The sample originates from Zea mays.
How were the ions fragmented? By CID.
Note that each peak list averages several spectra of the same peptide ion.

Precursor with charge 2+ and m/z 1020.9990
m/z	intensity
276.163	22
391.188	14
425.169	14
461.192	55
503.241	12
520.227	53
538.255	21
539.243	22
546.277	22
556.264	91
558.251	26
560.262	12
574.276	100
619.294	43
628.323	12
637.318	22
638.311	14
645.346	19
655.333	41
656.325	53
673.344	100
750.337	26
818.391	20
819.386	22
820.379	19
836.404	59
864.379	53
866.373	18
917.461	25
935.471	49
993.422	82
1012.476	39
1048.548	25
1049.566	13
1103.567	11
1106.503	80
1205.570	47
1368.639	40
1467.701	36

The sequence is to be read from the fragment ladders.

The precursor has m/z 1020.9990 and charge 2+, which gives a neutral mass of 2039.983 Da.

y series, read from the C-terminus, starting from water plus a proton (19.018):
y2 276.163: +257.145 = possibly E + K, or R + T (order not shown)
y3 391.188: +115.025 = D
y4 520.227: +129.039 = E
y5 619.294: +99.067 = V
y6 750.337: +131.043 = M
y7 864.379: +114.042 = N
y8 993.422: +129.043 = E
y9 1106.503: +113.081 = L/I
y10 1205.570: +99.067 = V
y11 1368.639: +163.069 = Y
y12 1467.701: +99.062 = V
MH+ - last y ion: 573.29 = an unresolved gap

Start at 1.007 (a proton) and follow the b series from the N-terminus:
b 461.192: +460.185 = an unresolved gap
b 574.276: +113.084 = L/I
b 673.344: +99.068 = V
b 836.404: +163.060 = Y
b 935.471: +99.067 = V
b 1048.548: +113.077 = L/I

Sequence with mass gaps: [gap 460.185]LVYVLENMVED[gap 257.145]. Read L as L or I.

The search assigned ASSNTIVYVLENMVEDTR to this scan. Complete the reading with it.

460.185: ASSNT, 460.192 by calculation
257.145: TR, 257.149 by calculation
Whole peptide: calculated 2039.983 Da, measured 2039.983.

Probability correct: 0.99
What each peak is:
y2 +TR	276.163
y3 +D	391.188
y4 +E	520.227
y5 +V	619.294
y6 +M	750.337
y7 +N	864.379
y8 +E	993.422
y9 +L	1106.503
y10 +V	1205.570
y11 +Y	1368.639
y12 +V	1467.701
b5	461.192
b6 +I	574.276
b7 +V	673.344
b8 +Y	836.404
b9 +V	935.471
b10 +L	1048.548
b6-18	556.264
b7-18	655.333
b8-18	818.391
b8-17	819.386
b9-18	917.461
a6	546.277
a7	645.346
parent-17^2	1012.476
b8-17 M+1	820.379
b10 M+1	1049.566